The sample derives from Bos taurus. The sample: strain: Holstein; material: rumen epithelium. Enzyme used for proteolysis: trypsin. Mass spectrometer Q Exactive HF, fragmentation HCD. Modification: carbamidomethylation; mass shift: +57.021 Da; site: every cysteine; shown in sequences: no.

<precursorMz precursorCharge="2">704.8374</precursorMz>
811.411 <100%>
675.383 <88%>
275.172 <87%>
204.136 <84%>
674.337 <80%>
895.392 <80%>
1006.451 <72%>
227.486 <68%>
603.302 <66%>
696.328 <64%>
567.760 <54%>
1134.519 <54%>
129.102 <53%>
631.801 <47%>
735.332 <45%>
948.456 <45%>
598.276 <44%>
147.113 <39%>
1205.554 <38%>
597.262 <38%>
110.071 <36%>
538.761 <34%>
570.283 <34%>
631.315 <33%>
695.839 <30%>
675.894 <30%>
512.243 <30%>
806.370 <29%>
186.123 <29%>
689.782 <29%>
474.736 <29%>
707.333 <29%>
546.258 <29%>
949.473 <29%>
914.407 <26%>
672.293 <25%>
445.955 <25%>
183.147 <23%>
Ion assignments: y1 (147.113), y2 (204.136), y3 (275.172), y6 (603.302), y7 (674.337), y8 (811.411), y9 (948.456), y9^2+ (474.736), y11^2+ (538.761), y13^2+ (631.315), b6 (598.276), b7 (735.332), b8 (806.370), b10 (1006.451), b11 (1134.519), b11^2+ (567.760), b12 (1205.554), y1-H2O (129.102), y2-H2O (186.123), a6 (570.283), prec-H2O^2+ (695.839), prec-NH3^2+ (696.328), imm H (110.071)
Likeliest peptide: FGQGAHHAAEQAGK
Match probability: 99%
Precursor mass error: -2.9 ppm; Intensity explained: 66%; Protein: Suprabasin (SBSN, A6QQF6); Species: Bos taurus; Observed mass: 1407.660 Da; Residues whose order the peaks leave open: G2-Q3, G4-A5, A9-E10